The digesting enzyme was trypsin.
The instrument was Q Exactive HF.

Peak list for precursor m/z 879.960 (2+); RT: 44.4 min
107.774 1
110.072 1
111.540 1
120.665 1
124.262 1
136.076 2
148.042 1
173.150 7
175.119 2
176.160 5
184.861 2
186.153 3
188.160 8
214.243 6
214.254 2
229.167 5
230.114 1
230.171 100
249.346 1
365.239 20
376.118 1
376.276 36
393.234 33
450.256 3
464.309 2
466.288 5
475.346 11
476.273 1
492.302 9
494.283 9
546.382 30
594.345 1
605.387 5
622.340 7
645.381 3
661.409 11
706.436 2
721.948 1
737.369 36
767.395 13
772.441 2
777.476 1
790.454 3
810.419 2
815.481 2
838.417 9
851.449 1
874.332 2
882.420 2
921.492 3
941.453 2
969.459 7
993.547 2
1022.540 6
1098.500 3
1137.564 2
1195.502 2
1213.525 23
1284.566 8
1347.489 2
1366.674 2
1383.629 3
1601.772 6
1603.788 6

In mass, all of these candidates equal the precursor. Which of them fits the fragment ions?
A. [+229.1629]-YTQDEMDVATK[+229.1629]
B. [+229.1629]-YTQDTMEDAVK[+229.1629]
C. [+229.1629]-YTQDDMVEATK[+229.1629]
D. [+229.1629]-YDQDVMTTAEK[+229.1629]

(B)
Matching b and y ions: 9 for A, 19 for B, 9 for C and 4 for D.

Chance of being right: 0.99
Fragment annotation:
mz,ion
136.076,Y immonium
230.114,int TQ
230.171,tag ion
365.239,a1
376.118,int MED
376.276,y1
393.234,b1
466.288,a2
475.346,y2
476.273,b2-H2O
494.283,b2
546.382,y3
594.345,a3
622.340,b3
661.409,y4
737.369,b4
772.441,y5-H2O
790.454,y5
810.419,a5
838.417,b5
921.492,y6
969.459,b6
1022.540,y7
1098.500,b7
1137.564,y8
1213.525,b8
1284.566,b9
1366.674,y10
1383.629,b10